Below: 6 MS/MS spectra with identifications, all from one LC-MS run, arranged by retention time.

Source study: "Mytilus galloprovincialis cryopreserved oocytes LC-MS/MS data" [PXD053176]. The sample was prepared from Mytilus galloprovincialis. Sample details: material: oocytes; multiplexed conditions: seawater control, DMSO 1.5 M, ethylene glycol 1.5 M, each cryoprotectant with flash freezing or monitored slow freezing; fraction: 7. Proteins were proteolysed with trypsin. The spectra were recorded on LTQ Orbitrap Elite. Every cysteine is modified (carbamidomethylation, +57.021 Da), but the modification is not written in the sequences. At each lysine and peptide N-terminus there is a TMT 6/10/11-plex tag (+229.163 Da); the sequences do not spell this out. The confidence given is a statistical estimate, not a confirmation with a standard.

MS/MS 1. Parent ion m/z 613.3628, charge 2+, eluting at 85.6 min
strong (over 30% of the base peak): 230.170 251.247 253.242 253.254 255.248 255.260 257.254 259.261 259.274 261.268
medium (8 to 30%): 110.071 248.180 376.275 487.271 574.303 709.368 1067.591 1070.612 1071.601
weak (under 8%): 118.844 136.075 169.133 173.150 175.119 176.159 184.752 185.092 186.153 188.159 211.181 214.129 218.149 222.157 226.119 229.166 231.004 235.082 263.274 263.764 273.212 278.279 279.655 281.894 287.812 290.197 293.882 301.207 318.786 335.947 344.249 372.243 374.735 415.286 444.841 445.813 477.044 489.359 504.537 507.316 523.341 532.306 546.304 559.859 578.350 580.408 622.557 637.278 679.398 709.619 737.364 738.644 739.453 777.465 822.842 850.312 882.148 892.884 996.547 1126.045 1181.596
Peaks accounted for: y1 +K 376.275, y2 +L 489.359, y4 +SY 739.453, b1 +A 301.207, b2 +A 372.243, b3 +D 487.271, b4 +S 574.303, b5 +Y 737.364, a1 273.212, a2 344.249, a4 546.304, a5 709.368, Imm-Y 136.075, tag ion 230.170
Call: AADSYLK
Assignment confidence: 0.90

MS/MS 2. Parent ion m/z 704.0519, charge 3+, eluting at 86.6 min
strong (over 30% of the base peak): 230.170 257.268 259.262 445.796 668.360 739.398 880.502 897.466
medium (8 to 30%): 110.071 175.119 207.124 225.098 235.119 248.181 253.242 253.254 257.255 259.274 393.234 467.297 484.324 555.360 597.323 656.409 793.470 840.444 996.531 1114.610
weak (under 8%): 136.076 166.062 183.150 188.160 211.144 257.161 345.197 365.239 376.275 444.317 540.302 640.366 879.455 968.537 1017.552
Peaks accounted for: y1 +R 175.119, y4 +PLV 484.324, y5 +A 555.360, y6 +T 656.409, y7 +H 793.470, y8 +S 880.502, y9 +H 1017.552, y10 +P 1114.610, b1 +Y 393.234, b2 +F 540.302, b3 +G 597.323, b4 +A 668.360, b5 +A 739.398, b6 +T 840.444, b7 +G 897.466, b8 +V 996.531, y2-NH3 257.161, y4-NH3 467.297, b7-H2O 879.455, a1 365.239, a4 640.366, a8 968.537, internal PL-CO 183.150, internal PH-CO 207.124, internal PL 211.144, internal HS 225.098, internal PH 235.119, Imm-H 110.071, Imm-Y 136.076, tag ion 230.170
Call: YFGAATGVPHSHTAPLVR
Assignment confidence: 0.99

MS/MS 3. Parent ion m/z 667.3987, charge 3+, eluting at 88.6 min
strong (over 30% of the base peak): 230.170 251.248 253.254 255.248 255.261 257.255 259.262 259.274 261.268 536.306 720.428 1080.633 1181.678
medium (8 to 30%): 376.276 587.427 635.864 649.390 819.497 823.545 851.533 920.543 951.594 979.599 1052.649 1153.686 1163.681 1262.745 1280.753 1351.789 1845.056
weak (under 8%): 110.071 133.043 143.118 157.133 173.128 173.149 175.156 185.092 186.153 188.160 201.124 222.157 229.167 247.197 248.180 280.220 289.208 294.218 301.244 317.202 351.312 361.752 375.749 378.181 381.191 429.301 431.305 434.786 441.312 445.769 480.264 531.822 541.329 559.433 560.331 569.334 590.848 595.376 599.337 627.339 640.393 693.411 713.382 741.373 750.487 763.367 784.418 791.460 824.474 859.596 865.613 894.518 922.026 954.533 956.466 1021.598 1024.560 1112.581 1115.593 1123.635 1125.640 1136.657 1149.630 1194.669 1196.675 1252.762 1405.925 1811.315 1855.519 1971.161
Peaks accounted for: y1 +K 376.276, y2 +C 536.306, y3 +I 649.390, y4 +A 720.428, y5 +V 819.497, y6 +T 920.543, y7 +T 1021.598, b1 +K 587.427, b1++ 294.218, b2 +Y 750.487, b2++ 375.749, b3 +T 851.533, b4 +Q 979.599, b5 +T 1080.633, b6 +T 1181.678, b7 +V 1280.753, b8 +A 1351.789, b5-H2O++ 531.822, b6-H2O 1163.681, b7-H2O 1262.745, a1 559.433, a3 823.545, a5 1052.649, a7 1252.762, Imm-C(cam) 133.043, tag ion 230.170
Call: KYTQTTVAICK
Assignment confidence: 0.99

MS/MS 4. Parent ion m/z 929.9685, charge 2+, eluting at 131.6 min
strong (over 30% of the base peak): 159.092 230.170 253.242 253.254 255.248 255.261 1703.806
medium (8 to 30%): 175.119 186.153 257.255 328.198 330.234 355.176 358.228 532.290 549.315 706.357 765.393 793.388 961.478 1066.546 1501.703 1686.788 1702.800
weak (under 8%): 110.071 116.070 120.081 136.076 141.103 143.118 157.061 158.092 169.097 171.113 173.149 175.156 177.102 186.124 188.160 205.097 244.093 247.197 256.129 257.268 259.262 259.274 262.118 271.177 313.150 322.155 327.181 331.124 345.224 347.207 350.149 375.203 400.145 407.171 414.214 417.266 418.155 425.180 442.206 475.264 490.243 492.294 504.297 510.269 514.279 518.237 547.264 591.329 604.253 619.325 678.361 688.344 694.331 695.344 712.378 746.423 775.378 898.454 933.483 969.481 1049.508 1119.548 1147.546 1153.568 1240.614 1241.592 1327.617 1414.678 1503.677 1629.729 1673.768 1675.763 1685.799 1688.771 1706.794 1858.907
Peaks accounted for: y1 +R 175.119, y3 +GL 345.224, y4 +F 492.294, y5 +G 549.315, y6 +Y 712.378, y7 +W 898.454, y9 +PA 1066.546, y10 +S 1153.568, y11 +S 1240.614, y13 +SS 1414.678, y14 +S 1501.703, b1 +Q 358.228, b3 +SS 532.290, b4 +S 619.325, b5 +S 706.357, b6 +S 793.388, b8 +PA 961.478, b9 +W 1147.546, y1-NH3 158.092, y2-NH3 271.177, y3-NH3 328.198, y4-NH3 475.264, y6-NH3 695.344, y9-NH3 1049.508, b3-H2O 514.279, b5-H2O 688.344, b6-H2O 775.378, a1 330.234, a2 417.266, a3 504.297, a4 591.329, a5 678.361, a6 765.393, a8 933.483, internal SPA 256.129, internal GFG 262.118, internal PAW 355.176, internal GFGL 375.203, internal WYG 407.171, internal YGFG 425.180, internal SPAW 442.206, internal PAWY 518.237, Imm-F 120.081, Imm-Y 136.076, Imm-W 159.092, tag ion 230.170
Call: QSSSSSPAWYGFGLR
Assignment confidence: 0.99

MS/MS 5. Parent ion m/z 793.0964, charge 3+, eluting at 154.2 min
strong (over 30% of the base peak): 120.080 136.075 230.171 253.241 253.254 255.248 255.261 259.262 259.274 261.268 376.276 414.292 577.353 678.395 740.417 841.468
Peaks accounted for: y1 +K 376.276, y4 +SSQ 678.395, b2 +AI 414.292, b3 +Y 577.353, b4 +Y 740.417, b5 +T 841.468, Imm-F 120.080, Imm-Y 136.075, tag ion 230.171
Call: AIYYTLNQFNIESSQK
Assignment confidence: 0.90

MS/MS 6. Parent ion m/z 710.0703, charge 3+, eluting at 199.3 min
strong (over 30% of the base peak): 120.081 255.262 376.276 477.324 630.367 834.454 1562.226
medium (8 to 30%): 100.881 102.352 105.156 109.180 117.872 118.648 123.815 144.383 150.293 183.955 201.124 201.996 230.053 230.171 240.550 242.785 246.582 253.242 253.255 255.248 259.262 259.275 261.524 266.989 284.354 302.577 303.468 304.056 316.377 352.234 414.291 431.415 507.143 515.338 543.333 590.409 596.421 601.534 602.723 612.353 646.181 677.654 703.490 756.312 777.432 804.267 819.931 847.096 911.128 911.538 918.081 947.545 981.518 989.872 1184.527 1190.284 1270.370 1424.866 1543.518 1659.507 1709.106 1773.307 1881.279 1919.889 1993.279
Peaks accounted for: y1 +K 376.276, y2 +T 477.324, y3 +L 590.409, y4 +L 703.490, b2 +AI 414.291, b3 +E 543.333, b4 +S 630.367, b5 +F 777.432, b6 +G 834.454, b7 +F 981.518, b4-H2O 612.353, a3 515.338, Imm-F 120.081, tag ion 230.171
Call: AIESFGFTVEDLLTK
Assignment confidence: 0.99